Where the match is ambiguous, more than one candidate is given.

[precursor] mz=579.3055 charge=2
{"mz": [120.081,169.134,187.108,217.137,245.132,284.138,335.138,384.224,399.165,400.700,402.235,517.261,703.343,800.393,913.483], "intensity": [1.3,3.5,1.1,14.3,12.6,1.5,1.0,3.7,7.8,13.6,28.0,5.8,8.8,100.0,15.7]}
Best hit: IMLPWDPTGK
ID confidence: 99%
Modifications: none | Chemical formula: C54H84N12O14S | Calculated monoisotopic mass: 1156.5951 Da | Error: +1.2 ppm | Share of listed intensity explained: 97% | Bonds covered: 5 of 9 | Source protein: Small ribosomal subunit protein uS3 (RPS3, P23396) | Location: 188-197 | Taxon: Homo sapiens | Precursor neutral mass: 1156.596 Da | Order taken from the database: I1-M2, P7-K10
Fragment ions: 187.108 y(2)-NH3+, 217.137 a(2)+, 245.132 b(2)+, 284.138 PW internal, 384.224 y(4)-H2O+, 399.165 PWD internal, 400.700 y(7)++, 402.235 y(4)+, 517.261 y(5)+, 703.343 y(6)+, 800.393 y(7)+, 913.483 y(8)+

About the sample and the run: Source organism: Homo sapiens. Experimental condition: clinical group: ovarian cancer metastasis; extract: ECM enrichment, urea solubilization, trypsin digest. Protein cleavage by trypsin. Mass spectrometer: Q Exactive.